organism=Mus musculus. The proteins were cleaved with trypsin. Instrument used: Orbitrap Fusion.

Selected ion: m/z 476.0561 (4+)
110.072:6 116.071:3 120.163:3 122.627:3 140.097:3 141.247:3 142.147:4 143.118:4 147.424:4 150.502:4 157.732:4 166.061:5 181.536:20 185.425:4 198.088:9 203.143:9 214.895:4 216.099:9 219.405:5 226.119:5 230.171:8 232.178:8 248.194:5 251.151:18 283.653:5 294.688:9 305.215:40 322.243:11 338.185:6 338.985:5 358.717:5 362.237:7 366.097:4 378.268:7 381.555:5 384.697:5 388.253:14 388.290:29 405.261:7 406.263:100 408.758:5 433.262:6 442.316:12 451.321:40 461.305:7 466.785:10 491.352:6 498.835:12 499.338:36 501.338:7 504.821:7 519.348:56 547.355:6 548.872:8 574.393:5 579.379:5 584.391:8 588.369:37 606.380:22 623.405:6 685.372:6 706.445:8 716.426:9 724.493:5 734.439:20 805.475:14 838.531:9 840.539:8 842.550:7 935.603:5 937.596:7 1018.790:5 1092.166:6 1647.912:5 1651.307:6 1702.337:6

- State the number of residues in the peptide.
  It has 9 residues.

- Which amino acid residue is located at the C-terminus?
  That is lysine (K).

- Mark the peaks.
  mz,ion
451.32,y_1 +K[TMTpro]
442.32,y_2++ +K[TMTpro]
499.34,y_3++ +N
548.87,y_4++ +V
584.39,y_5++ +A
406.26,b_1 +[TMTpro]-T
519.35,b_2 +I
606.38,b_3 +S
734.44,b_4 +Q
805.48,b_5 +A
501.34,b_2-H2O
588.37,b_3-H2O
716.43,b_4-H2O
378.27,a_1
491.35,a_2
706.45,a_4
198.09,int. SQ-H2O
216.10,int. SQ
547.36,int. NK[TMTpro]
305.22,tag ion

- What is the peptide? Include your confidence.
  [TMTpro]-TISQAVNK[TMTpro]K[TMTpro]
How sure: high, 99%

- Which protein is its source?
  Nck-associated protein 1 (Nckap1, P28660), residues 636 to 644.